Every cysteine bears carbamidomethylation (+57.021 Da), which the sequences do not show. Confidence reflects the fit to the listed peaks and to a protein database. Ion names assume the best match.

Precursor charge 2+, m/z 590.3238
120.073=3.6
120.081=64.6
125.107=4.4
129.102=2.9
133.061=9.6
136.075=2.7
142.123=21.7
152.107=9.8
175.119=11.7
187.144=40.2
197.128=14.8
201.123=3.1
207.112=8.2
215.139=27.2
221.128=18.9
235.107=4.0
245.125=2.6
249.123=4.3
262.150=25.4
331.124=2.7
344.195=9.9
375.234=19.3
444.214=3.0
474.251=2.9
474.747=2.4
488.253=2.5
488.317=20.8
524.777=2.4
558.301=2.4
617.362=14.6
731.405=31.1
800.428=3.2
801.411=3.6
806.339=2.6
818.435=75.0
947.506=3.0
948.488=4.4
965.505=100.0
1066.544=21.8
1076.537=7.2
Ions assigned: 120.081 is imm. F; 175.119 is y1; 187.144 is a2; 197.128 is b2-H2O; 201.123 is internal IS; 207.112 is internal FS-CO; 215.139 is b2; 221.128 is internal TF-CO; 235.107 is internal FS; 245.125 is y2-NH3; 249.123 is internal TF; 262.150 is y2; 331.124 is internal SNE; 344.195 is b3-H2O; 375.234 is y3; 474.251 is y8-H2O++; 474.747 is y8-NH3++; 488.317 is y4; 524.777 is y9-H2O++; 617.362 is y5; 731.405 is y6; 800.428 is y7-H2O; 801.411 is y7-NH3; 818.435 is y7; 947.506 is y8-H2O; 948.488 is y8-NH3; 965.505 is y8; 1066.544 is y9
First choice: LTFSNELISR 0.99
Theoretical neutral mass: 1178.6295 Da; Explained intensity: 88%; Backbone bonds with an ion: 9 of 9; Measured neutral mass: 1178.633 Da; Order taken from the database: none

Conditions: The sample originates from Homo sapiens. Fragmentation | HCD.